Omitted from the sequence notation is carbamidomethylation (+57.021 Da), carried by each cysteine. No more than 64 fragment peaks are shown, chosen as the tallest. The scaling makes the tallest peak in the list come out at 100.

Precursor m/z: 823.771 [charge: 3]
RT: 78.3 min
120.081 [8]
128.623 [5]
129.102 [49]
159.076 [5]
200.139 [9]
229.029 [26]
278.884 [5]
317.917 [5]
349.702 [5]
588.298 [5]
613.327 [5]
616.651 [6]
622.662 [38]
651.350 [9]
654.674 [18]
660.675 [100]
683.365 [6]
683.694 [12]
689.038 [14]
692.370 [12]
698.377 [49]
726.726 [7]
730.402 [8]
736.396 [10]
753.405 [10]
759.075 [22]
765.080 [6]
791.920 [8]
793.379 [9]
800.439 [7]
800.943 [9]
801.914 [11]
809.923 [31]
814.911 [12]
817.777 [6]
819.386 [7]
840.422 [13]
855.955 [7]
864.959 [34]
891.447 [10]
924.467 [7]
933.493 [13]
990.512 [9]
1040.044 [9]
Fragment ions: 200.139 -> b2 +KA | 588.298 -> b6 | 819.386 -> b9 +GSS | 800.439 -> b16 2+ | 864.959 -> b17 2+ +E | 933.493 -> b18 2+ +H | 990.512 -> b19 2+ +N | 159.076 -> y2-H2O | 791.920 -> b16-NH3 2+ | 855.955 -> b17-H2O 2+ | 800.943 -> b16 2+ M+1
Likeliest peptide: KATTADGSSILDRAVIEHNLLSAS (90%)
Molecular formula: C104H177N31O38 | Share of listed intensity explained: 17% | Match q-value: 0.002 | Taxon: Homo sapiens | Neutral mass: 2468.291 Da | Stretches of unproven order: K1-A2, T3-D6, G7-S9, I10-I16, L20-S24

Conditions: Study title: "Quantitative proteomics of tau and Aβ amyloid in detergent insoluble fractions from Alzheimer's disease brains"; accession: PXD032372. Sample origin: Homo sapiens. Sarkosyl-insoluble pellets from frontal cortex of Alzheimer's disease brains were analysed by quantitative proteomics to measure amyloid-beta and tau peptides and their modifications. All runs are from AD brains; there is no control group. The sample: material: frontal cortex; clinical group: Alzheimer's disease. Proteins were subjected to digestion with Lys-N. Setup: Orbitrap Eclipse, HCD.